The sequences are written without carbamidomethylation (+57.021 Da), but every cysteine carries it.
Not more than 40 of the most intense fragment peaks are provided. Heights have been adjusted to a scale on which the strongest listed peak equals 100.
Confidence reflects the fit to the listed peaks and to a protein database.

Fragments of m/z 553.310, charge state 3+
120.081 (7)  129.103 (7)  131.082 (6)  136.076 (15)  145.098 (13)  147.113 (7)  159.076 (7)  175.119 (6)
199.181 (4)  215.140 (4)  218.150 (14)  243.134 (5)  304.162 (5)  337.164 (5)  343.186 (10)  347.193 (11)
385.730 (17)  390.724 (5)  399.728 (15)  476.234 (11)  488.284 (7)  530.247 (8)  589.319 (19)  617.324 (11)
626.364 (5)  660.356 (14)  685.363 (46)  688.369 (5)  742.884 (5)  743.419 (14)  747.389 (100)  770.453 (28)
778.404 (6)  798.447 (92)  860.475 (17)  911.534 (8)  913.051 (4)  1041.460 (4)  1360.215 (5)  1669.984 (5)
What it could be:
* TAIRENLISALEEAK | confident, 99%
Modifications: none; Molecular formula: C71H124N20O25; Theoretical neutral mass: 1656.9046 Da; Explained intensity: 78%; Bonds covered: 10 of 14; Protein match: Trifunctional purine biosynthetic protein adenosine-3 (GART, P22102); Location: 390-404; Species: Homo sapiens; Observed mass: 1656.908 Da
Labelled peaks: 147.113 [y1], 218.150 [y2], 347.193 [y3], 476.234 [y4], 589.319 [y5], 660.356 [y6], 747.389 [y7], 860.475 [y8], 743.419 [y13++], 685.363 [b6], 343.186 [b6++], 798.447 [b7], 399.728 [b7++], 911.534 [b8], 129.103 [y1-H2O], 390.724 [b7-H2O++], 145.098 [a2], 770.453 [a7], 131.082 [SA-CO internal], 159.076 [SA internal], 215.140 [LE-CO internal], 243.134 [LE internal]

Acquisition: The sample was obtained from Homo sapiens. Peptides were fragmented with HCD.